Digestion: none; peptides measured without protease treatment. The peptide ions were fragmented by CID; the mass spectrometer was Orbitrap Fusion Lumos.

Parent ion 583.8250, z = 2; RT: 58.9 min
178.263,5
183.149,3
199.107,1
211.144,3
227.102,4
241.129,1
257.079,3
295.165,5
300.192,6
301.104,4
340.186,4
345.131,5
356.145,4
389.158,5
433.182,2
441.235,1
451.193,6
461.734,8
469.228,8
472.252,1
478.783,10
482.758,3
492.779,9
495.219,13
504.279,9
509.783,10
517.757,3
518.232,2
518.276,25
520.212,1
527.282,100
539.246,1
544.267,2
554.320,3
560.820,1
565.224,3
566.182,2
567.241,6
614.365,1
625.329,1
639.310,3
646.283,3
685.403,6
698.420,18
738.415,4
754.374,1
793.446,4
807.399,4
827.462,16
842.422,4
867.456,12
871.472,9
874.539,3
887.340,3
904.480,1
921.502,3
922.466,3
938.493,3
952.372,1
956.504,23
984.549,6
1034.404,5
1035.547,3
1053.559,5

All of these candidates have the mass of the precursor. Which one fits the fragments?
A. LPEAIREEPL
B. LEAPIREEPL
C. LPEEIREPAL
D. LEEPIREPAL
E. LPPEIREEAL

Candidate C, LPEEIREPAL. Matched b and y ion counts: 9 for A, 5 for B, 14 for C, 10 for D and 7 for E.

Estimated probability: 99%
Marked peaks:
527.282 y9++
518.276 b9++
956.504 y8
698.420 y6
827.462 y7
867.456 b7
469.228 b4
300.192 y3
1053.559 y9
340.186 b3
227.102 internal PE
356.145 internal PEE
738.415 b6
482.758 b8++
1035.547 b9
211.144 b2
183.149 a2
938.493 y8-H2O
441.235 a4
625.329 internal PEEIR
754.374 internal PEEIRE
199.107 internal PE-CO
Looks chimeric with: FPQKIAGELY (2+, m/z 583.32): y2 295.165, b5 614.365, b6 685.403, y7 793.446, b8 871.472, y8 921.502, b9 984.549